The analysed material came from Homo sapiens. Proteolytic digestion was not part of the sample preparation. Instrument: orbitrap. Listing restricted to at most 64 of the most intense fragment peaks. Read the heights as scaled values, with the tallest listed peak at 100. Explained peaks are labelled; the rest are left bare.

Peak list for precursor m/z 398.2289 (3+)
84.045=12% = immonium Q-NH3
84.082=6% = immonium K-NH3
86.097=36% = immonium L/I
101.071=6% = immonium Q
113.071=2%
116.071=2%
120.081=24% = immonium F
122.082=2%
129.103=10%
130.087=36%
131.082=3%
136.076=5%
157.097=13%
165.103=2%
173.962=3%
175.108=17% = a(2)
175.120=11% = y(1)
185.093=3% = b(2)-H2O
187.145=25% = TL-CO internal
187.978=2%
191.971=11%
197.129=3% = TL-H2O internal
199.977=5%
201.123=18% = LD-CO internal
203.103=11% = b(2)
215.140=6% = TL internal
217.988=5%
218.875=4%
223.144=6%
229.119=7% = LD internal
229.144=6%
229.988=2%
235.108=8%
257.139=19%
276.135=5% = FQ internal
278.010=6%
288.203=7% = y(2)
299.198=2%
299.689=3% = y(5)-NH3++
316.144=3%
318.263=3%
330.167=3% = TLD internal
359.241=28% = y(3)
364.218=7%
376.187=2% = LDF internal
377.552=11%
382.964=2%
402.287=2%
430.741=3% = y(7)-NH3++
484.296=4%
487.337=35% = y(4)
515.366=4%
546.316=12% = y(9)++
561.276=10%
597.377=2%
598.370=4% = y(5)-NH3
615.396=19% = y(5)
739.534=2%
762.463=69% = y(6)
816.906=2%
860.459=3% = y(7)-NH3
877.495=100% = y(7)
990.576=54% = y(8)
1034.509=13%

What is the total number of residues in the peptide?
Residues: 10.

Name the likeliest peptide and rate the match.
TTLDFQKALR [99%]

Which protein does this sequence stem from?
Peroxisomal ATPase PEX1 (PEX1, O43933), residues 810 to 819.

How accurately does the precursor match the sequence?
Error in ppm: +3.1 (calculated m/z 398.2277).

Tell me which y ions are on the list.
y1, y2, y3, y4, y5, y6, y7, y8 and y9.

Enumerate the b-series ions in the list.
b2.